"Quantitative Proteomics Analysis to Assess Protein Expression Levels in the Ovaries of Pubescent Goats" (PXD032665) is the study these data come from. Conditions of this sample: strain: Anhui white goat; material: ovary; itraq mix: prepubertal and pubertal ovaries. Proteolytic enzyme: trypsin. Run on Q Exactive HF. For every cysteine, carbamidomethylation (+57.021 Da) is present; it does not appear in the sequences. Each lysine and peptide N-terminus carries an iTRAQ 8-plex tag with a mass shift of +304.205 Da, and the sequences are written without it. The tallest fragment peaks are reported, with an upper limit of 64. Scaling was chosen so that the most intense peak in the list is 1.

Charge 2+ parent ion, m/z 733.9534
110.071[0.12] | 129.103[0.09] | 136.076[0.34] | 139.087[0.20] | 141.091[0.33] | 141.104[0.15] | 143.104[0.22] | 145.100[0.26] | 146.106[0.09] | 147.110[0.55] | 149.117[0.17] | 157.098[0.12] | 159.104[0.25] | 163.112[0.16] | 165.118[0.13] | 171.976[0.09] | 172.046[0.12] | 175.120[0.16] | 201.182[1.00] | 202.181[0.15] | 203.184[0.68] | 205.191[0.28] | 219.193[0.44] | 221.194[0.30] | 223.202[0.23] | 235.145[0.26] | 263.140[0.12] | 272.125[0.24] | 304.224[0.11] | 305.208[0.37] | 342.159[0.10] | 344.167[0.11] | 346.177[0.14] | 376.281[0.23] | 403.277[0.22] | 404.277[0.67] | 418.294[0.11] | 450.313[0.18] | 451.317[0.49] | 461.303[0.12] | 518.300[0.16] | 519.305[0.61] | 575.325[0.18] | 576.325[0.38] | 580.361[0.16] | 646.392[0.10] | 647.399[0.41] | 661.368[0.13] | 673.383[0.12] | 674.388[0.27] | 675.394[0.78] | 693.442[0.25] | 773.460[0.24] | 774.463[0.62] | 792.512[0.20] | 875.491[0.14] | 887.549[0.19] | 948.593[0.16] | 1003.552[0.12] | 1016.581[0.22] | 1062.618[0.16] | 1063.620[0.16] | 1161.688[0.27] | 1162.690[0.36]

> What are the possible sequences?
1. VDGVVLEK: very high, 99%

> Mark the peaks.
272.125 -> int. DGV, 305.208 -> whole tag, 376.281 -> a1, 404.277 -> b1, 451.317 -> y1, 519.305 -> b2, 576.325 -> b3, 580.361 -> y2, 647.399 -> a4, 675.394 -> b4, 693.442 -> y3, 774.463 -> b5, 792.512 -> y4, 887.549 -> b6, 948.593 -> y6, 1016.581 -> b7, 1063.620 -> y7